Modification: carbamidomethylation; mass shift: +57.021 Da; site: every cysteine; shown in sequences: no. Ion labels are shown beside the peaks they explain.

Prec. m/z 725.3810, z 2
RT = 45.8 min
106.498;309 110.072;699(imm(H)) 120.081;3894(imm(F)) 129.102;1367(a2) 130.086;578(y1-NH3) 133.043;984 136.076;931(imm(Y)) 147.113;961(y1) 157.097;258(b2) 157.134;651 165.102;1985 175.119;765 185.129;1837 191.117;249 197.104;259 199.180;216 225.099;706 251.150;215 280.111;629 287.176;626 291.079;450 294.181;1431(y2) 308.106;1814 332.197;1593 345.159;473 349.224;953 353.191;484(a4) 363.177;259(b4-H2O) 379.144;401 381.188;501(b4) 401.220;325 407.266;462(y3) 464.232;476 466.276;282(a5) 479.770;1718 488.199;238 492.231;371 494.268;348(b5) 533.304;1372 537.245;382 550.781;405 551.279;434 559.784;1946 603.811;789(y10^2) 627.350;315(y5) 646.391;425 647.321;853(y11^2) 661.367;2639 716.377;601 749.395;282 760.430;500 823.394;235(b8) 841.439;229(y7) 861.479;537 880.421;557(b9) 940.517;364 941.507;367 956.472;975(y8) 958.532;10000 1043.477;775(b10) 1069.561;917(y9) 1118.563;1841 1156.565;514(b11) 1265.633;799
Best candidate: GVSHLDDVGYLFK 90%
Elemental formula: C67H100N16O20
Calculated mass: 1448.7300 Da
Matched intensity: 31%
Bond coverage: 10 of 12
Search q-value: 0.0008
Source protein: Carboxylic ester hydrolase (PSYICH_LOCUS9872, A0A9P0D123)
Location: 425-437
Species: Psylliodes chrysocephalus

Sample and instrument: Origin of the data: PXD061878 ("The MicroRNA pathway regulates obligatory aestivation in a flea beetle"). The sample is from Psylliodes chrysocephalus. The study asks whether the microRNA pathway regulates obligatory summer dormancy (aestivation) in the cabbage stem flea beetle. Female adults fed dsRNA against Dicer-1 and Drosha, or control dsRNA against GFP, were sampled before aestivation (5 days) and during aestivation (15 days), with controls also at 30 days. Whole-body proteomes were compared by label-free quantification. Conditions of this sample: material: whole body, adult females (pool of 4). The enzyme used for digestion was trypsin. The instrument in this experiment was Q Exactive; ions were fragmented by HCD.